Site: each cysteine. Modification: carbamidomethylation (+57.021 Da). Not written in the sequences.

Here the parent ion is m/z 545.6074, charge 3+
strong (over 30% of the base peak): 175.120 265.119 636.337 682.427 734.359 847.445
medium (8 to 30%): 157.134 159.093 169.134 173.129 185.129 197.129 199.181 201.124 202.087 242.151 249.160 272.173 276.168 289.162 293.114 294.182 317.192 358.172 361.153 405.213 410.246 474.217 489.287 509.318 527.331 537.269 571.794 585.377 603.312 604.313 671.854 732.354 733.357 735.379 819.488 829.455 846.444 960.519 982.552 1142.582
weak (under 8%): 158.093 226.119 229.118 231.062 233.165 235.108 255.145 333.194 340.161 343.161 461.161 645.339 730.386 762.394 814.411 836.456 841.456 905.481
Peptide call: YESICYHPSILPR 99%
Modified residues: only the fixed ones; Molecular formula: C74H111N19O21S; Theoretical neutral mass: 1633.7923 Da; Precursor error: +5.0 ppm; Explained intensity: 35%; Cleavages seen: 8 of 12; Source protein: 10-formyltetrahydrofolate dehydrogenase (A0A8R2M4A7)
Fragment matches:
  158.093 y1-NH3
  175.120 y1
  255.145 y2-NH3
  265.119 a2
  272.173 y2
  293.114 b2
  361.153 internal-SIC
  410.246 y7^2+
  461.161 internal-CYH
  571.794 y9^2+
  585.377 y5
  671.854 y11^2+
  682.427 y6
  819.488 y7
  982.552 y8
  1142.582 y9

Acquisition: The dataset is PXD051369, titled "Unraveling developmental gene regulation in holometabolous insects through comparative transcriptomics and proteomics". The biological source of the sample is Bombyx mori. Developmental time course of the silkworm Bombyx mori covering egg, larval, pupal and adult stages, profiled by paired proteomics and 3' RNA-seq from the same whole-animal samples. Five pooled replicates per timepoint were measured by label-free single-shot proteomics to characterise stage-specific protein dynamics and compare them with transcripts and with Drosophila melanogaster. Proteins were digested with trypsin. The peptide ions were fragmented by HCD; the mass spectrometer was Orbitrap Exploris 480.